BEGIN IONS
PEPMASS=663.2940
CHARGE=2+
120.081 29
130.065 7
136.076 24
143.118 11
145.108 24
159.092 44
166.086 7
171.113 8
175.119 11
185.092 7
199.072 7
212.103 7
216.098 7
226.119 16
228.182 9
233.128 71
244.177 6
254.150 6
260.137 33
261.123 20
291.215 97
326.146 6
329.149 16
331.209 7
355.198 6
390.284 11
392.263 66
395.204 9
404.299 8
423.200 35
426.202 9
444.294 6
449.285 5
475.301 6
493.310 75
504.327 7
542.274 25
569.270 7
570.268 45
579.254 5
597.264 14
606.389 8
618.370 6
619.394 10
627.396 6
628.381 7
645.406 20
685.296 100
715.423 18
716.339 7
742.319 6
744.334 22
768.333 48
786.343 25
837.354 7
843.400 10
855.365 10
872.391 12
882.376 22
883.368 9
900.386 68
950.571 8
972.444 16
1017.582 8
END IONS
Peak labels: 166.086: y1 +F, 329.149: y2 +Y, 426.202: y3 +P, 260.137: b1 +[iTRAQ4plex]-D, 423.200: b2 +Y, 570.268: b3 +F, 685.296: b4 +D, 786.343: b5 +T, 900.386: b6 +N, 768.333: b5-H2O, 882.376: b6-H2O, 883.368: b6-NH3, 395.204: a2, 542.274: a3, 872.391: a6, 120.081: imm(F), 136.076: imm(Y), 145.108: whole tag
Sequence: [iTRAQ4plex]-DYFDTNPYF
Confidence: confident
Modified residues: an iTRAQ 4-plex tag on the N-terminus
Elemental formula: C61[13C]3H80N11[15N]O19
Calculated monoisotopic mass: 1324.5734 Da
Intensity explained: 42%
Protein match: Cilia-and flagella-associated protein 96 (Cfap96, Q3U1D9)
Observed mass: 1324.573 Da
Termini: one end was not made by the enzyme
Residues the ladder does not order: none

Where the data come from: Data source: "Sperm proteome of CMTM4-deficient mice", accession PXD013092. Organism of origin: Mus musculus. Experimental condition: material: sperm; itraq mix: Cmtm4 knockout and wild type. Digested with trypsin. Spectrometer: Q Exactive.